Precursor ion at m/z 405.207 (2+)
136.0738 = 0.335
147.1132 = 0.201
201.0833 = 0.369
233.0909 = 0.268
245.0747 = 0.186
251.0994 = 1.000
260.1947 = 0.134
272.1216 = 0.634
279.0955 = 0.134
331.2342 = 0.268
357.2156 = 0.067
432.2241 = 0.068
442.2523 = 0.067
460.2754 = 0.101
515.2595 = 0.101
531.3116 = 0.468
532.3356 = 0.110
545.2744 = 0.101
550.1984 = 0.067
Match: DYAEAIK
Confidence: 99%
Explained intensity: 70%; Backbone bonds with an ion: 5 of 6; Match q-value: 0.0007; Neutral mass: 808.399 Da
Ions assigned:
immonium Y: 136.0738
y1: 147.1132
a2: 251.0994
y2: 260.1947
int AEA: 272.1216
b2: 279.0955
y3: 331.2342
y4: 460.2754
y5: 531.3116

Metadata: Biological source: Arabidopsis thaliana. Protein correlation profiling of native soluble leaf extracts from Arabidopsis to predict the composition of endogenous protein complexes. RuBisCO-depleted cytosol-enriched extracts from two biological replicates were separated by size exclusion and ion exchange chromatography, and each fraction was analysed by label-free LC-MS/MS; elution profiles were clustered to predict complexes. The peptides come from proteins digested with trypsin.